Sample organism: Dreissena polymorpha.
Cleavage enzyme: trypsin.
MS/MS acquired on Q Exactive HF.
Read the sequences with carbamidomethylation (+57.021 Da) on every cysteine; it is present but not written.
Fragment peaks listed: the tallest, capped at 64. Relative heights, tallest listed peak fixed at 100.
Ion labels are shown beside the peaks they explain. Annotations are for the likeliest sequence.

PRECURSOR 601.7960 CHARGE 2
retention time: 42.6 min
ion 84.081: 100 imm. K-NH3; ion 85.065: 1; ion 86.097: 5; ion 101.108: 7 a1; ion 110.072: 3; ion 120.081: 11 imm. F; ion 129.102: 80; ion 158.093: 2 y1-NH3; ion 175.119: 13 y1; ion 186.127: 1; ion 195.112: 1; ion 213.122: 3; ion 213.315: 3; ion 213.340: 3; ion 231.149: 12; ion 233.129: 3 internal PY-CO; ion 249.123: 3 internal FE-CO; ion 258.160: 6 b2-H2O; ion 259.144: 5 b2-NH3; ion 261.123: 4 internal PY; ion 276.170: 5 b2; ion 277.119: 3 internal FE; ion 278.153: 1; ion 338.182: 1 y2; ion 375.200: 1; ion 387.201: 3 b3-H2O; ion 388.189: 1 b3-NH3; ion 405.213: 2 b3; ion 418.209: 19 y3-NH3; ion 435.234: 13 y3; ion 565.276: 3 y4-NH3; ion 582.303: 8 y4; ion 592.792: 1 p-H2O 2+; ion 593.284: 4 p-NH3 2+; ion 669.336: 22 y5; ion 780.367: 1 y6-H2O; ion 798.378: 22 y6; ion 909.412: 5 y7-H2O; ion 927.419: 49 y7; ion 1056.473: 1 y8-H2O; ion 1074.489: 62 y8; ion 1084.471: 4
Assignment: KFEESFPYR
Posterior probability: 0.99
Mods: none
Elemental formula: C57H79N13O16
Calculated monoisotopic mass: 1201.5768 Da
Explained intensity: 76%
Cleavages seen: 8 of 8
Organism: Dreissena polymorpha
Order taken from the database: none